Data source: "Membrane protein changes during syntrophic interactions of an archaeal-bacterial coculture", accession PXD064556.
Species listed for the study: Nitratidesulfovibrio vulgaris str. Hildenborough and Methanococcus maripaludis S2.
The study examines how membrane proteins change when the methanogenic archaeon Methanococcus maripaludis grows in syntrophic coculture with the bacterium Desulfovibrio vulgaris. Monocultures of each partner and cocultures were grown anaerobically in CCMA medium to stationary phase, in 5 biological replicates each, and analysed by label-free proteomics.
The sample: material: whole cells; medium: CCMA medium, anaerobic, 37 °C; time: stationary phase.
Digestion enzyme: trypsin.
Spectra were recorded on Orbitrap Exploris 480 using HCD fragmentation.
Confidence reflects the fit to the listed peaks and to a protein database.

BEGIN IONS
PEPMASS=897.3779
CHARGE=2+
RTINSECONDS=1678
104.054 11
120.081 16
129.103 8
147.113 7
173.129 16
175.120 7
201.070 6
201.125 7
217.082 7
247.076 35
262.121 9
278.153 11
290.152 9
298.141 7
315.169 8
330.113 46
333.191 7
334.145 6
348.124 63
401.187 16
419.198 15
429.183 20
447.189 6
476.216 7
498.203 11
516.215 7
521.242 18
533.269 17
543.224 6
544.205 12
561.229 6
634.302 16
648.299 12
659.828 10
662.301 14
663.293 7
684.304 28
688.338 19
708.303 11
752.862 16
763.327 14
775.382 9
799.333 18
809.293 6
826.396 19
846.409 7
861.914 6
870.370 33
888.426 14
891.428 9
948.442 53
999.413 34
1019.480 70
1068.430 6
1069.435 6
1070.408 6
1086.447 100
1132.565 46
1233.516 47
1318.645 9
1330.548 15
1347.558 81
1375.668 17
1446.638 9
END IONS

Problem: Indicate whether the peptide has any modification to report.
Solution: Nope.

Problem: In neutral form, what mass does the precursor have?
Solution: 1792.741 Da = 2 × (m/z − 1.00728).

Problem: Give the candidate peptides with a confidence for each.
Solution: MDTVNFSEADYNEMK (99%)

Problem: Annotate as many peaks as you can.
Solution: M immonium (104.054); F immonium (120.081); y1-H2O (129.103); y1 (147.113); TV-CO internal (173.129); TV internal (201.125); DT internal (217.082); b2 (247.076); NF internal (262.121); y2 (278.153); TVN internal (315.169); b3-H2O (330.113); b3 (348.124); b4-H2O (429.183); b4 (447.189); y4 (521.242); b5-H2O (543.224); b5-NH3 (544.205); y5 (684.304); b6 (708.303); y6 (799.333); y7 (870.370); y8 (999.413); y9-H2O (1068.430); y9-H2O iso1 (1069.435); y9 (1086.447); y10 (1233.516); y11 (1347.558); y12 (1446.638)
Likely co-fragmented peptide: AAFEGWLAGKDDAEASR (2+), giving y1 (175.120); b3 (290.152); y3 (333.191); b4 (419.198); b5 (476.216); y5 (533.269); y6 (648.299); y7 (763.327); b7 (775.382); y9 (948.442); y10 (1019.480); y11 (1132.565); y12 (1318.645); y13 (1375.668)